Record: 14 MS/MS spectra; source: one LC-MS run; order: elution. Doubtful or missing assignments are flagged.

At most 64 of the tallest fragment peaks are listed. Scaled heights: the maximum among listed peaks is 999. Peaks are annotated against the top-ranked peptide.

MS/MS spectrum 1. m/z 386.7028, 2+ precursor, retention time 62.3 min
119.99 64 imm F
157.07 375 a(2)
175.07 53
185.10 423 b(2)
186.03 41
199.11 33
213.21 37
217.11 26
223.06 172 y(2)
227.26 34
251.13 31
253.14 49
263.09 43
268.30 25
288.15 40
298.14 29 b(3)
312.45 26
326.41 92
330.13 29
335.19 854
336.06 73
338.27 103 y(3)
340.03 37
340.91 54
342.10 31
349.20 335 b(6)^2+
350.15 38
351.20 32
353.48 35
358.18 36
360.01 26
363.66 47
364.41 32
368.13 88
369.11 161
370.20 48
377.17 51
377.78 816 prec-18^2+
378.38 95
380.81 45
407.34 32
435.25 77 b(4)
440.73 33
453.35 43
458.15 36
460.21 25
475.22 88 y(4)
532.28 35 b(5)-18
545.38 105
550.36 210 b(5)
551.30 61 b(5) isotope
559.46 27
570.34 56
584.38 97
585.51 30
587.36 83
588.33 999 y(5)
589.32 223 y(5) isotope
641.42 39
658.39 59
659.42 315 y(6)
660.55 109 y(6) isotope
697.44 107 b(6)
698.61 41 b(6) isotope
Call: LALHN[+0.9840]FG
Match confidence: 0.99
Formula: C36H53N9O10
Theoretical neutral mass: 771.3915 Da
Explained intensity: 60%

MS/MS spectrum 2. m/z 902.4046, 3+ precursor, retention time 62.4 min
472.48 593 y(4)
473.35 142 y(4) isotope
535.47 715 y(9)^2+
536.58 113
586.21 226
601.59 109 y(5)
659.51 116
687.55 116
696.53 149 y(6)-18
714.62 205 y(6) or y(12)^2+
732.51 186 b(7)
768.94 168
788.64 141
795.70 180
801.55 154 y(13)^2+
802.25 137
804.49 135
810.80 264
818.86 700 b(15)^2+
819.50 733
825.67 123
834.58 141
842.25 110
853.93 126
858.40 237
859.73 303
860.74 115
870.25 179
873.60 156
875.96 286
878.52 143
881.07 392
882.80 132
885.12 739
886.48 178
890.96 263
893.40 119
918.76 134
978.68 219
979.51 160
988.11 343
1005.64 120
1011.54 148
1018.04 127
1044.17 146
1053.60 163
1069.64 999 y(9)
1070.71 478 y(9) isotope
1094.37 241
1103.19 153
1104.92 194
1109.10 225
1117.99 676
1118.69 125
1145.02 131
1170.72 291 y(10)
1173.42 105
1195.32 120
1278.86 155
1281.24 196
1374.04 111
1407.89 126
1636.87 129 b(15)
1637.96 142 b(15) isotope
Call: EGITTTEGEGEC[+71.0371]EQTPEELEPVEK
Match confidence: 0.90
Formula: C111H177N27O49S
Theoretical neutral mass: 2704.1909 Da
Explained intensity: 33%

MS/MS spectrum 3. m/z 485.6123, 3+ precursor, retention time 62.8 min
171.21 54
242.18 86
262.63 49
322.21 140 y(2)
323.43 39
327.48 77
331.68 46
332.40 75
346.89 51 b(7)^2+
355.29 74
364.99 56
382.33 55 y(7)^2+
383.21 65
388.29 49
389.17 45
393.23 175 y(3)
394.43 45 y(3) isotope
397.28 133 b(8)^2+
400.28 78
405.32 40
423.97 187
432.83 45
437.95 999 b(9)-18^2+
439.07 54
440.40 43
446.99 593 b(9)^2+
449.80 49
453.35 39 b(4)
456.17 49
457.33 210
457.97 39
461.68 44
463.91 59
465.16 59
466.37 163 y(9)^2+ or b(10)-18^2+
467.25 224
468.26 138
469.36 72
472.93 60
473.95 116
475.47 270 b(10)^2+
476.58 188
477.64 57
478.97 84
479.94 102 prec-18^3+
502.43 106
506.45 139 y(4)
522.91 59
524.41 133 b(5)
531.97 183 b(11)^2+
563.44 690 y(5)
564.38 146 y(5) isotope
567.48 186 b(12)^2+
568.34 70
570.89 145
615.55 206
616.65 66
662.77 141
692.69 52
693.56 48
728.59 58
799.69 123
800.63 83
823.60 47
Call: ARPQAPATVGLAFR
Match confidence: 0.99
Formula: C65H107N21O17
Theoretical neutral mass: 1453.8154 Da
Explained intensity: 53%

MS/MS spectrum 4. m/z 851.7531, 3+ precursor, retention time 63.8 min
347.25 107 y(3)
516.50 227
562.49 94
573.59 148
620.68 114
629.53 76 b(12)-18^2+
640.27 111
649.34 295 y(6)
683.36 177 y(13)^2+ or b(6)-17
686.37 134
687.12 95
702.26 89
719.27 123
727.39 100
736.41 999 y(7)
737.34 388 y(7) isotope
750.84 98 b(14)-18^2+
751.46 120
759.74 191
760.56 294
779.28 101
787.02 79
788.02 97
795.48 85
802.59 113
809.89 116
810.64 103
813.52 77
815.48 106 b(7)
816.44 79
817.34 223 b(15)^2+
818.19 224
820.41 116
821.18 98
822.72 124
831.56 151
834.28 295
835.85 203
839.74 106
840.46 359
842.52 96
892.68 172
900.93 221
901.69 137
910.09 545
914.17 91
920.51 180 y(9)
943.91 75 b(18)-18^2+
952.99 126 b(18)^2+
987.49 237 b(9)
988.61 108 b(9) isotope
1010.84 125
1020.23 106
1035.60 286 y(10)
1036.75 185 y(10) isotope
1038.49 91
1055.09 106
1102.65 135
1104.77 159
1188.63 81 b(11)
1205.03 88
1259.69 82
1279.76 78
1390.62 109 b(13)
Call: VLFRPSDTANSSN[+0.9840]QDALSSNTSLK
Match confidence: 0.50
Other contenders: VLFRPSDTAN[+0.9840]SSNQDALSSNTSLK - 0.30; VLFRPSDTANSSNQ[+0.9840]DALSSNTSLK - 0.10
Same sequence; the site is what is uncertain.

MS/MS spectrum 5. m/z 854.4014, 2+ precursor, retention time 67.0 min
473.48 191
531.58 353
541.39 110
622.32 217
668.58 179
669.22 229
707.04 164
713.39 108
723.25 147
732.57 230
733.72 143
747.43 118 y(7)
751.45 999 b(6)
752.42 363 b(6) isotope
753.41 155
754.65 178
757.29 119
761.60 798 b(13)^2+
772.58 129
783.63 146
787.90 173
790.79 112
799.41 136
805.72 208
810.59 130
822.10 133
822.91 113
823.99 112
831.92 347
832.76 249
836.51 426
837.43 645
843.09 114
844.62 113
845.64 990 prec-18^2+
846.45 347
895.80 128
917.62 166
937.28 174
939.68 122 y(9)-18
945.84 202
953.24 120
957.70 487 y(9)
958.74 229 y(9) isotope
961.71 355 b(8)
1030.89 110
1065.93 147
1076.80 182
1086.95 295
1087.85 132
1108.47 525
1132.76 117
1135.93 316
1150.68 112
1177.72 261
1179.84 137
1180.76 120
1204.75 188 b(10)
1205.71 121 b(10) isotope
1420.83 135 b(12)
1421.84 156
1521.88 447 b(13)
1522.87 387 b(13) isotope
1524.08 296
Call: FRFDGQPINETDTPA
Match confidence: 0.50

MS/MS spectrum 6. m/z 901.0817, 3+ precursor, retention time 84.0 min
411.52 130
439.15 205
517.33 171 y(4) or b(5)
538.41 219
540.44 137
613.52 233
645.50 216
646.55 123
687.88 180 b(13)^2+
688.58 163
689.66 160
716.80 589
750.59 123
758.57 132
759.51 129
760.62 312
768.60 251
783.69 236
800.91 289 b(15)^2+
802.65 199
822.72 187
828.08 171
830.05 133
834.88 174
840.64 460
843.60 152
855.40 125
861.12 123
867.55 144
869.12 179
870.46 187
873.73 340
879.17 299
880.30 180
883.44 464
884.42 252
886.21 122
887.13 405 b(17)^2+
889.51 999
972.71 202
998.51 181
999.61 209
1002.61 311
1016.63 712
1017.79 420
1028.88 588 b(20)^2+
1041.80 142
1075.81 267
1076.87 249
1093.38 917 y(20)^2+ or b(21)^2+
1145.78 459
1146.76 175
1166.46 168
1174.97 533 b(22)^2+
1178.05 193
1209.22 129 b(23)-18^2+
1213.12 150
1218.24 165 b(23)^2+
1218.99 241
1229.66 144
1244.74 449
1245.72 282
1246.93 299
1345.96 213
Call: M[+15.9949]IGQATAADQEKNPEGDGLLEYSTF
Match confidence: 0.85
Formula: C115H177N29O44S
Theoretical neutral mass: 2700.2225 Da
Explained intensity: 20%

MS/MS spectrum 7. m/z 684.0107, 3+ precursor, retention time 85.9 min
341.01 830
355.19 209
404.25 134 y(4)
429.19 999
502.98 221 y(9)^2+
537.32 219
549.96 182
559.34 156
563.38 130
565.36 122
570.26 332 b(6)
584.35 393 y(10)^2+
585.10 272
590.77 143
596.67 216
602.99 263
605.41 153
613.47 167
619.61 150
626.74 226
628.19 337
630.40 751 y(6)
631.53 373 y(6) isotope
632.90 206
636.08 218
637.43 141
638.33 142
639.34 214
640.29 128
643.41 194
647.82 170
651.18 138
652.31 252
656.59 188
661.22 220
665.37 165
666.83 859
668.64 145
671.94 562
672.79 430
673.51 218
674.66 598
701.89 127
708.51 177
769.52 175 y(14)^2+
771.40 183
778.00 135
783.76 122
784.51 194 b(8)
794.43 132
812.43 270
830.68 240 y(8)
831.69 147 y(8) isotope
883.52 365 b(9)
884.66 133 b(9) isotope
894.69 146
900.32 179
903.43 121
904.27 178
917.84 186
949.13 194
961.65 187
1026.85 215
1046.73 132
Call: AQEALGDVVYC[+71.0371]SLPEVGTK
Match confidence: 0.70

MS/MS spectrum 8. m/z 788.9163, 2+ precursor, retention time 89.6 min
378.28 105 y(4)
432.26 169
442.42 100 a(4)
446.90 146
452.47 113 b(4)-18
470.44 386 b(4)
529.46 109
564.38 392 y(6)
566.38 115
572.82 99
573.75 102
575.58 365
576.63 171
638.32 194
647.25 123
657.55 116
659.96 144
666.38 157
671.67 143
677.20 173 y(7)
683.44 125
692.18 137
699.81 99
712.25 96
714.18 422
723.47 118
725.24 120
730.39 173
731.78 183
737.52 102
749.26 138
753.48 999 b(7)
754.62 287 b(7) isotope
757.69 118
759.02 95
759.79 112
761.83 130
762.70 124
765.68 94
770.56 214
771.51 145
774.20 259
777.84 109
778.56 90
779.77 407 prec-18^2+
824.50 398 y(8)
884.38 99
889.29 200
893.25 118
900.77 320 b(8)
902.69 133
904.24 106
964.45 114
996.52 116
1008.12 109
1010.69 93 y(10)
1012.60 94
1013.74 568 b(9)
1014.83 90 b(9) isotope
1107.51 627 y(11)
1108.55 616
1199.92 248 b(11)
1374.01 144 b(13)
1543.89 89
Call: KIDIPSVFIGESSAN
Match confidence: 0.99
Formula: C70H113N17O24
Theoretical neutral mass: 1575.8144 Da
Explained intensity: 43%

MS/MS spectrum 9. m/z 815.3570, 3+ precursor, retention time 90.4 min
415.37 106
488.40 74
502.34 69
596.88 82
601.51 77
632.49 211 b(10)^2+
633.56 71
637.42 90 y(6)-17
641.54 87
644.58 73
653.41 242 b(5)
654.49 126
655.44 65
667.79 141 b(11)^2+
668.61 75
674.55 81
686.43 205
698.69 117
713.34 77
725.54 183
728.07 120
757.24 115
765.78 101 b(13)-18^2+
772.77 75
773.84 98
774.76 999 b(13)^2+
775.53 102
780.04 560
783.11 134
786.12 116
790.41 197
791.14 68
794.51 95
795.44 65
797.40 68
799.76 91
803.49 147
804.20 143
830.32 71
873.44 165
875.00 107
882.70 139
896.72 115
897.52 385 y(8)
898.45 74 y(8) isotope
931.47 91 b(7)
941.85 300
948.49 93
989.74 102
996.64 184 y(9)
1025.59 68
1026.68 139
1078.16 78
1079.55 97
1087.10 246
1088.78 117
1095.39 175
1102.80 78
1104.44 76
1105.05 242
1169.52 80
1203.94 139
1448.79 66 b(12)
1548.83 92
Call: VYINYYDM[+15.9949]NAANVGWNN[+0.9840]STFA
Match confidence: 0.25
Other contenders: VYINYYDM[+15.9949]NAANVGWN[+0.9840]NSTFA - 0.25; VYINYYDM[+15.9949]NAAN[+0.9840]VGWNNSTFA - 0.15
Same sequence; the site is what is uncertain.

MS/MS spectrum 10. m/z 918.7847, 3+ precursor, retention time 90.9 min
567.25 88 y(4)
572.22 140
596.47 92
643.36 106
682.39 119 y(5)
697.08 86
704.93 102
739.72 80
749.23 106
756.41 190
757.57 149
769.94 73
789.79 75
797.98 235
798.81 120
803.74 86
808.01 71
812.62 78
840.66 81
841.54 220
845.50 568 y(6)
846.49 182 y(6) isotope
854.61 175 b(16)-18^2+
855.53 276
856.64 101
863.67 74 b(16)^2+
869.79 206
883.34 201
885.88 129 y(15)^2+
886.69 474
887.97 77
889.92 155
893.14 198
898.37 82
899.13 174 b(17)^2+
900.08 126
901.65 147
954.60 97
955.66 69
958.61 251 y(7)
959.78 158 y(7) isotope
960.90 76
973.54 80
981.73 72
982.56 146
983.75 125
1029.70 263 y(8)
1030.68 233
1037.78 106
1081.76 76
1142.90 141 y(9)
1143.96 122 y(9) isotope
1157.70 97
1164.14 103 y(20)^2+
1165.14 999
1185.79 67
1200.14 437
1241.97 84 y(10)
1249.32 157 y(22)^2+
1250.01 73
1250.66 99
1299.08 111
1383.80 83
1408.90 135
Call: Q[+0.9840]QVAPTDDETGKELVLALYDYQEK
Match confidence: 0.35
Other contenders: QQ[+0.9840]VAPTDDETGKELVLALYDYQEK - 0.30
Same sequence; the site is what is uncertain.

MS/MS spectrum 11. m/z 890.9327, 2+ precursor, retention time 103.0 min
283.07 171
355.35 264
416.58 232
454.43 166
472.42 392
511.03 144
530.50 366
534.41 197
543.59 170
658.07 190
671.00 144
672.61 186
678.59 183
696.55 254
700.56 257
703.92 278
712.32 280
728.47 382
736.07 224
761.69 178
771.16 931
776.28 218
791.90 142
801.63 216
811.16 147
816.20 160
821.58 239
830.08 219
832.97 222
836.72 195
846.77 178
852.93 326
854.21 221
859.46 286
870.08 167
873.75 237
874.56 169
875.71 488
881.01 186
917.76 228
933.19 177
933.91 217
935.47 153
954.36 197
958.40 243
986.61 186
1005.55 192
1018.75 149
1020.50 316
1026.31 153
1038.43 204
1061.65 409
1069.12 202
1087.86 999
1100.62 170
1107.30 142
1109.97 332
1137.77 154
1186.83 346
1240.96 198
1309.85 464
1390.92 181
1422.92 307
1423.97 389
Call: unassigned

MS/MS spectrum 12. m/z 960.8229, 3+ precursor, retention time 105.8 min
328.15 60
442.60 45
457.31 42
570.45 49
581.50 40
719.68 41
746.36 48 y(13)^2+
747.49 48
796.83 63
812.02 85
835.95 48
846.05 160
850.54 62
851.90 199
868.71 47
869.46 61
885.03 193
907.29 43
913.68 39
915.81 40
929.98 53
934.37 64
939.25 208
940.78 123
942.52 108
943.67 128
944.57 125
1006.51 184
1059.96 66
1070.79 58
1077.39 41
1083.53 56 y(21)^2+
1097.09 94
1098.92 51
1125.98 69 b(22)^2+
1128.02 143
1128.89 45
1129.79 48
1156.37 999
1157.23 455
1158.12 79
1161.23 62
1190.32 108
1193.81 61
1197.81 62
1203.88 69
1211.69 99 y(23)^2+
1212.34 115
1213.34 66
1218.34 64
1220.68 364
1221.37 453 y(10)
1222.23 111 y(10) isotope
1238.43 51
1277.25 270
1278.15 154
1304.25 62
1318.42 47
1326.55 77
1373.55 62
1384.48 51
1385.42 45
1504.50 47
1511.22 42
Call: QPC[+71.0371]GQQLSGGASDSGRGPQRPDARLLR via the M+2 peak
Match confidence: 0.35

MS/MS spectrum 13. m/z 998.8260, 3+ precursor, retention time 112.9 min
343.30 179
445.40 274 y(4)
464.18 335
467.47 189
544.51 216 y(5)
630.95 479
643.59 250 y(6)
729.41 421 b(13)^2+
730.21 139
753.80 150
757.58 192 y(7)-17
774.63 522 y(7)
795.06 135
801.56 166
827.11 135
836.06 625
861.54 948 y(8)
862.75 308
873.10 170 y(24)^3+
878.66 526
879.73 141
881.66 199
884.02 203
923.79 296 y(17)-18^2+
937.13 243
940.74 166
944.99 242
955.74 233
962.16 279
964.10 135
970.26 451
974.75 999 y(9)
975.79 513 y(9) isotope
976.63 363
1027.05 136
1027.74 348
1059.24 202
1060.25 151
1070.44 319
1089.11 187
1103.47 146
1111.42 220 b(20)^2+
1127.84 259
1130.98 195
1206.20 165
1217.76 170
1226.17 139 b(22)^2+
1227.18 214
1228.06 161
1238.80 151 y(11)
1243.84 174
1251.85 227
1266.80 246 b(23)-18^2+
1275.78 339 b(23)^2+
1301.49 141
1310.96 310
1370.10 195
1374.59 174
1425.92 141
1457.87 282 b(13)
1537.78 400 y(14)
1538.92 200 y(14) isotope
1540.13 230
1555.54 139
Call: IQHSITAQDHQPTPDSC[+47.9847]IISMVVGQLK
Match confidence: 0.40

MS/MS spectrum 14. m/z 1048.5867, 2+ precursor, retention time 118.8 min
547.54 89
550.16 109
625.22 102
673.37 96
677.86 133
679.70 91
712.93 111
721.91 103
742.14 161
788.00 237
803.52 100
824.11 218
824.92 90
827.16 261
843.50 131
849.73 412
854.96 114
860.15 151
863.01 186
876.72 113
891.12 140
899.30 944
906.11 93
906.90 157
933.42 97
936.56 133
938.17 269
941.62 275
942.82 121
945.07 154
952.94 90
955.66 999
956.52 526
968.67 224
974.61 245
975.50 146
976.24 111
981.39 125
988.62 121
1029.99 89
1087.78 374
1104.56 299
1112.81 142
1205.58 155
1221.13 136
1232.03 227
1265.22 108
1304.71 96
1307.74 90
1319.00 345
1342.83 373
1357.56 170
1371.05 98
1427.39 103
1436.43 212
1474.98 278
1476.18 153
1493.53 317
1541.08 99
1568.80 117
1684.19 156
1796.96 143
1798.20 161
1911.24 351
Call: no confident match

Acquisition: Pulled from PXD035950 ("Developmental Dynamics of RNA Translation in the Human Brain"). Taxonomy: Homo sapiens. Size-selected gel bands cut and in-gel trypsin digested; peptides extracted with acetonitrile/formic acid; nano reverse-phase C18 LC (2.6 µm beads, 30 cm) gradient; LTQ Orbitrap Velos Pro data-dependent MS/MS, label-free. The proteins were cleaved with trypsin. Spectra were acquired by CID fragmentation; the instrument was LTQ Orbitrap Velos. Fragment tolerance: 0.5 m/z.